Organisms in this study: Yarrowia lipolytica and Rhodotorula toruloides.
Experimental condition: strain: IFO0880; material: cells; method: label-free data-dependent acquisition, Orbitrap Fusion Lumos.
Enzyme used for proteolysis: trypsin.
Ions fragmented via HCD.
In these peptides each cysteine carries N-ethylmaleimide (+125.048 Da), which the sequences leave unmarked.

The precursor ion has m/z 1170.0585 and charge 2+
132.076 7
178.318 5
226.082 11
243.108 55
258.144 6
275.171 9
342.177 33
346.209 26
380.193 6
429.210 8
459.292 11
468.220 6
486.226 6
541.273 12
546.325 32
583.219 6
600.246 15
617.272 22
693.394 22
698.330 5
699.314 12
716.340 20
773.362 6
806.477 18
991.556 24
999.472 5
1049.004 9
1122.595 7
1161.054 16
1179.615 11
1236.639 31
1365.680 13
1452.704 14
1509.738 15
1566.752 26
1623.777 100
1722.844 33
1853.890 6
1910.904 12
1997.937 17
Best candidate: NQVSGMVGGGSEGGMGQLFSLAQK
Probability: 99%
Modifications: none
Theoretical neutral mass: 2338.1046 Da
Precursor error: -0.9 ppm
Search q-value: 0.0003
Observed mass: 2338.102 Da
Residues whose order the peaks leave open: N1-Q2, G16-Q17, Q23-K24
Assignments:
ion	m/z
y17	1623.777
b2	243.108
y18	1722.844
b3	342.177
y5	546.325
y12	1236.639
y3	346.209
y16	1566.752
y9	991.556
b6	617.272
y6	693.394
b7	716.340
y7	806.477
y21	1997.937
precursor-H2O 2+	1161.054
y15	1509.738
b6-NH3	600.246
y14	1452.704
y13	1365.680
y20	1910.904
b7-NH3	699.314
y11	1179.615
y4	459.292
b2-NH3	226.082
y22 2+	1049.004
y2	275.171
b4	429.210
y10	1122.595
y2-NH3	258.144
b5-H2O	468.220
b5	486.226
b8	773.362
y19	1853.890
b7-H2O	698.330
y21 2+	999.472